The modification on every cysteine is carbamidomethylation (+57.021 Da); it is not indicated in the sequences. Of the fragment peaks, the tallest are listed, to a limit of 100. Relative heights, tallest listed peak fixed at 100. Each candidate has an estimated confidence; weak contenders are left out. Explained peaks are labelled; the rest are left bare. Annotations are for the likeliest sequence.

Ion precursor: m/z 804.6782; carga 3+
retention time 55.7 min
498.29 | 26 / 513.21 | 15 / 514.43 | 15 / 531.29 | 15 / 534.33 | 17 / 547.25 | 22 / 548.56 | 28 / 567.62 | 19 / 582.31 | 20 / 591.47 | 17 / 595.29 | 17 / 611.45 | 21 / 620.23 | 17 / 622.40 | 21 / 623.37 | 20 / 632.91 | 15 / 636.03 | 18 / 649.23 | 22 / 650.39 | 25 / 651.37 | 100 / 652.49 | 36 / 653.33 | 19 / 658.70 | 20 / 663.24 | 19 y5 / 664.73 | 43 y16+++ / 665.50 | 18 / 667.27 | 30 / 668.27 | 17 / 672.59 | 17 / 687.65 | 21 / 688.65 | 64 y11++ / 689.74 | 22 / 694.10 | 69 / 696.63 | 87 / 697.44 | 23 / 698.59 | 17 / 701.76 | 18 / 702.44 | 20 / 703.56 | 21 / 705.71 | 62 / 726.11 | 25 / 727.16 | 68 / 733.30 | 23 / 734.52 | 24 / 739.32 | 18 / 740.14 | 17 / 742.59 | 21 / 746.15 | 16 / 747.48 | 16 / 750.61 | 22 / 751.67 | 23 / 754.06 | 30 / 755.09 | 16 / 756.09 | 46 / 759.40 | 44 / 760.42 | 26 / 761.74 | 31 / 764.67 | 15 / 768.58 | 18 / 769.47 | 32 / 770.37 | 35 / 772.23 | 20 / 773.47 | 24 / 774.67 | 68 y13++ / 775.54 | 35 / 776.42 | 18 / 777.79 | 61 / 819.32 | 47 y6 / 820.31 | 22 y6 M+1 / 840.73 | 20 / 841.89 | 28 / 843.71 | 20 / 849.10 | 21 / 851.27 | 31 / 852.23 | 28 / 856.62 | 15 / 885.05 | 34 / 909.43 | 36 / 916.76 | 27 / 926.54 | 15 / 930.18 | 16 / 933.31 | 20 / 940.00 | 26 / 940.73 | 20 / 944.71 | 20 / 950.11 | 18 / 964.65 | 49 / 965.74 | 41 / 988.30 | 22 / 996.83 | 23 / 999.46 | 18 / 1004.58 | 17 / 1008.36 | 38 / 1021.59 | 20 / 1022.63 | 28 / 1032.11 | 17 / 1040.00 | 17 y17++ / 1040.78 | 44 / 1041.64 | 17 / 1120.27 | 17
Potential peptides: {"FSVSCM[Oxidation]HGDMPQAERDEIMR": "50%", "FSVSCMHGDM[Oxidation]PQAERDEIMR": "35%", "none of these": "15%"}

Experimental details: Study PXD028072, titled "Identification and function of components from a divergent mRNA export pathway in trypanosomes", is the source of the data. The sample was obtained from Trypanosoma cruzi Dm28c. Affinity-purified proteins were run into 4–12% NuPAGE gel, silver-stained, excised and digested in-gel with trypsin; peptides were analysed by nano LC-MS/MS on C18 with an Orbitrap (data-dependent CID). Experimental condition: strain: Dm28c; treatment: pull-down bait TceIF4AIII. For digestion, trypsin was used. The measurements were made on LTQ Orbitrap XL ETD. Expect fragment mass errors of up to 0.5 m/z.